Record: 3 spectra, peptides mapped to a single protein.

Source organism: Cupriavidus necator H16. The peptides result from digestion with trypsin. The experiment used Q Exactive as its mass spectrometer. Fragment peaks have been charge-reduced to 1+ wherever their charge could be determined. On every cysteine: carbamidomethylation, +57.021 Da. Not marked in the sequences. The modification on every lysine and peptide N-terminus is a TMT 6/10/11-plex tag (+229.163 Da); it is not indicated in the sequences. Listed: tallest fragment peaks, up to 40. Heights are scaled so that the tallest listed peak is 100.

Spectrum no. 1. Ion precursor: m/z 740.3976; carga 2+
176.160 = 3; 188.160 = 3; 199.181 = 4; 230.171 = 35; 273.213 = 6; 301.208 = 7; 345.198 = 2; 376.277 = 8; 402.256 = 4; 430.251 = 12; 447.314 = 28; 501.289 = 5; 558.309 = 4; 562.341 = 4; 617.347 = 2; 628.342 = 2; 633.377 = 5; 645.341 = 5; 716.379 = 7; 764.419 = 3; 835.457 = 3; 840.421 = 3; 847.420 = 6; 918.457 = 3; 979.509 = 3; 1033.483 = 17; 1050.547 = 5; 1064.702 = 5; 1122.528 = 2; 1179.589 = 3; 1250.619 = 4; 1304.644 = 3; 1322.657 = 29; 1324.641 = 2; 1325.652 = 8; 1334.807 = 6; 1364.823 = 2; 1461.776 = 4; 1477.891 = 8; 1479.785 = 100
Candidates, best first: {"AEAGSAMADAK": "99%"}
Peak labels:
1479.79,precursor
230.17,tag ion
447.31,y2
1033.48,b9
430.25,b2
376.28,y1
301.21,b1
716.38,b6
273.21,a1
847.42,b7
645.34,b5
501.29,b3
1050.55,y9
633.38,y4
562.34,y3
402.26,a2
558.31,b4
918.46,b8
764.42,y5
979.51,y8
1179.59,y10
835.46,y6
617.35,a5

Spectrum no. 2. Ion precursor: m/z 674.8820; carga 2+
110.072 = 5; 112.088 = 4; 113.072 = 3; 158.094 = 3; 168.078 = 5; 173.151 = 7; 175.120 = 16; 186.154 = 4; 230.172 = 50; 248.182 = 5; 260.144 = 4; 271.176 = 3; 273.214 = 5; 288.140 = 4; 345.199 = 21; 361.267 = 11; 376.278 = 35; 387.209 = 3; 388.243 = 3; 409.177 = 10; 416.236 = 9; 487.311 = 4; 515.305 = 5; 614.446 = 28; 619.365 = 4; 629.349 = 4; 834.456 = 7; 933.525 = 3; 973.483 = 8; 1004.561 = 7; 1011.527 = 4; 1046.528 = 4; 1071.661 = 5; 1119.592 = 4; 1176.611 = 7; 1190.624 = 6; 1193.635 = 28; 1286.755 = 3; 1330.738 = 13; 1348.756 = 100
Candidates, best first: {"DAVNTGADK": "90%"}
Peak labels:
1348.76,precursor
230.17,tag ion
376.28,y1
345.20,b1
416.24,b2
973.48,b8
1004.56,y8
834.46,y6
515.31,b3
629.35,b4
619.37,y4
487.31,a3
388.24,a2
933.53,y7

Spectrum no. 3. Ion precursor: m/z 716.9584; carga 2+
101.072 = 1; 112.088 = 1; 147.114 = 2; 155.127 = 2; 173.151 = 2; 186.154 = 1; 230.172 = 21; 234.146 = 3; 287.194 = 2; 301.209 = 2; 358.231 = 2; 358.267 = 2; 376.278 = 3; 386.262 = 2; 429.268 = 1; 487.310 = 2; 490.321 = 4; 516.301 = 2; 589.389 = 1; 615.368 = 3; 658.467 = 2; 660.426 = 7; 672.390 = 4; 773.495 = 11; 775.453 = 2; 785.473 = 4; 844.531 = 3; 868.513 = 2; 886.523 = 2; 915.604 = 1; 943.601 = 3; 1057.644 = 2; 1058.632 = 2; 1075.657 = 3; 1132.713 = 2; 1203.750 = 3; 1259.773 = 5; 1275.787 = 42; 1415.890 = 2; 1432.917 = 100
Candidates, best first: {"AKDAVNK": "99%"}
Peak labels:
1432.92,precursor
230.17,tag ion
773.50,b3
660.43,y4
490.32,y2
376.28,y1
844.53,b4
943.60,b5
1132.71,y6
358.27,y1-H2O
1057.64,b6
775.45,y5
658.47,b2
301.21,b1
915.60,a5
589.39,y3

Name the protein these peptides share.
LIPOPROTEIN (H16_A3341, Q0K6G1).

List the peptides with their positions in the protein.
AEAGSAMADAK (79-89), DAVNTGADK (94-102), AKDAVNK (103-109).

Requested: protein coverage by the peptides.
Covered: 27 of 109 residues = 25%.